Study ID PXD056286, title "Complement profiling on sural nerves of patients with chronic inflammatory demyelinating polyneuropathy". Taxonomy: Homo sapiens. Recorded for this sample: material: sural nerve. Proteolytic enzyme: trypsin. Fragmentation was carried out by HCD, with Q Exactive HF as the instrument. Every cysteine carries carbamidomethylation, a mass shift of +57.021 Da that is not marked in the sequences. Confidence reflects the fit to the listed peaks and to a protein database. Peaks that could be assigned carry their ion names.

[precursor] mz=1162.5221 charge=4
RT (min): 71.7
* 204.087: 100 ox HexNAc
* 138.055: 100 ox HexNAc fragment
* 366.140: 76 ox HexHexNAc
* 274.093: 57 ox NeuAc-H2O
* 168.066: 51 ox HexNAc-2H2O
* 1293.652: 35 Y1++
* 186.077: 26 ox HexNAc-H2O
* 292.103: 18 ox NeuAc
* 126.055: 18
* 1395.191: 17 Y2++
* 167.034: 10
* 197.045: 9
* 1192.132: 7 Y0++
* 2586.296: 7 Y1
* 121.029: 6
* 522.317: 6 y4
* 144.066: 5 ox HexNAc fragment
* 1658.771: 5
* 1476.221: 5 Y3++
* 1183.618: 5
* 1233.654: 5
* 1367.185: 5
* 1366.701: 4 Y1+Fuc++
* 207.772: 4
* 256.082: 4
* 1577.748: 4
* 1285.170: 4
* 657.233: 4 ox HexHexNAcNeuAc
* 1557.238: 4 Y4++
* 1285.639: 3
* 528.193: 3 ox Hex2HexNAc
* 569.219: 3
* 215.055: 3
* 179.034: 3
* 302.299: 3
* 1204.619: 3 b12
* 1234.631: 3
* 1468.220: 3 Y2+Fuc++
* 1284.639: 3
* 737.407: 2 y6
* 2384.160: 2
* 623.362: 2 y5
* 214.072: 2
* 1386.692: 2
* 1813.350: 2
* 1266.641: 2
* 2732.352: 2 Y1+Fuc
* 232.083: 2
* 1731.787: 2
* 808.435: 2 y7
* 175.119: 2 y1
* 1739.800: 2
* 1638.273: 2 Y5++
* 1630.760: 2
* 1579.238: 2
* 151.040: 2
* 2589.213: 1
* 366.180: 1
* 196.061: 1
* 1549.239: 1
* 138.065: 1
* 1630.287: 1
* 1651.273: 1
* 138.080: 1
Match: LGLSFNSISAVDN(HexNAc5Hex5Fuc1NeuAc1)GSLANTPHLR isolated at M+1
Estimated probability: 90%
Calculated monoisotopic mass: 4645.0435 Da
Organism: Homo sapiens
Stretches of unproven order: L1-D12, N13-L16, P20-L22